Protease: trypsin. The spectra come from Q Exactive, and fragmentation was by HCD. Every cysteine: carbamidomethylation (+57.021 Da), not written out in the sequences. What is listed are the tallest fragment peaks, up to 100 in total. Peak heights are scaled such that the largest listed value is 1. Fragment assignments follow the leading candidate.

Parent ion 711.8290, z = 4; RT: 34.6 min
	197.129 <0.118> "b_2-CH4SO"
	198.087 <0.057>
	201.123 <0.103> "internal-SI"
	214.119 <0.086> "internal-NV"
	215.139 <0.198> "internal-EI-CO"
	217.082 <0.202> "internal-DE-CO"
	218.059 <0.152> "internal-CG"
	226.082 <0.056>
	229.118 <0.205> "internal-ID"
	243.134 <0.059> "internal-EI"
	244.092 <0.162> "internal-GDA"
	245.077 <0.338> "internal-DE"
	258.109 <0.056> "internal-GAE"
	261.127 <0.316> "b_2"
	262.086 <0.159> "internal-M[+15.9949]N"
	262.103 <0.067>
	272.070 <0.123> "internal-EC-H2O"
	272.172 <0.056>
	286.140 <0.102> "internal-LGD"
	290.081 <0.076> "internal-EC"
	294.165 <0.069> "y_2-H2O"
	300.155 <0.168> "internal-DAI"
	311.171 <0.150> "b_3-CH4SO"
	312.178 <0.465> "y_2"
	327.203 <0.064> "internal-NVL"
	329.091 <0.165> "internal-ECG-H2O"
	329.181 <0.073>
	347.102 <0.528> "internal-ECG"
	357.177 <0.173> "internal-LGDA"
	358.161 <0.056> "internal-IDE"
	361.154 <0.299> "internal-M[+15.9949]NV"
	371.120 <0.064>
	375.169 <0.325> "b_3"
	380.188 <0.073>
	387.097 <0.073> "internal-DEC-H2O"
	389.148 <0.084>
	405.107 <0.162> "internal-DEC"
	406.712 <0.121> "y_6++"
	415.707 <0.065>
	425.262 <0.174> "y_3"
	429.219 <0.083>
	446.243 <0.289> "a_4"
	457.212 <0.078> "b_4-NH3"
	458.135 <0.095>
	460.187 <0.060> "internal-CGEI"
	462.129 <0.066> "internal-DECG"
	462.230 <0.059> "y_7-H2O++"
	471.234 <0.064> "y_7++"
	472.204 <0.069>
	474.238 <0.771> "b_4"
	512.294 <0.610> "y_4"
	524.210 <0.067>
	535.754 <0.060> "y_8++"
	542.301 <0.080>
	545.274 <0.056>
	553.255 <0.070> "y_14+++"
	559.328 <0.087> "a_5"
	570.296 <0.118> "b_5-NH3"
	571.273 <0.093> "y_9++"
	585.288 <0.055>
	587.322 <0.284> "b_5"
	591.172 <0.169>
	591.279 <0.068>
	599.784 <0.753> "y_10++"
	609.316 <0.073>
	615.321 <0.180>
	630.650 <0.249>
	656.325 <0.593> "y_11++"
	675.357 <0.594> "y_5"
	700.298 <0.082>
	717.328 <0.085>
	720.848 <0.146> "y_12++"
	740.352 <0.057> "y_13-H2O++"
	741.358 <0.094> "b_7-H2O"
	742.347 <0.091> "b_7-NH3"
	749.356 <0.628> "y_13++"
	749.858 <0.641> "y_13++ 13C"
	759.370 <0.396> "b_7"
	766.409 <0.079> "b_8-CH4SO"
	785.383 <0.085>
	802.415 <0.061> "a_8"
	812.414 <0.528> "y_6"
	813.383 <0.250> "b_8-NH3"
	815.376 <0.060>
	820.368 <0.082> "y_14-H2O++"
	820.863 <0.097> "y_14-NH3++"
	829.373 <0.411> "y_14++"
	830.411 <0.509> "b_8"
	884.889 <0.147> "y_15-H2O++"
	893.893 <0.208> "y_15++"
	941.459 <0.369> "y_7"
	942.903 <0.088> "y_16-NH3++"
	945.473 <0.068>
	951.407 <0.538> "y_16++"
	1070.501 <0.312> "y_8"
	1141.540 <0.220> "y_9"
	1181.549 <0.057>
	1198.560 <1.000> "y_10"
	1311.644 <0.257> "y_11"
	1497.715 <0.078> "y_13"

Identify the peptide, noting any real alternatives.
IM[+15.9949]NVLGDAIDECGEIGAEEHYSIHR
Probability: 0.99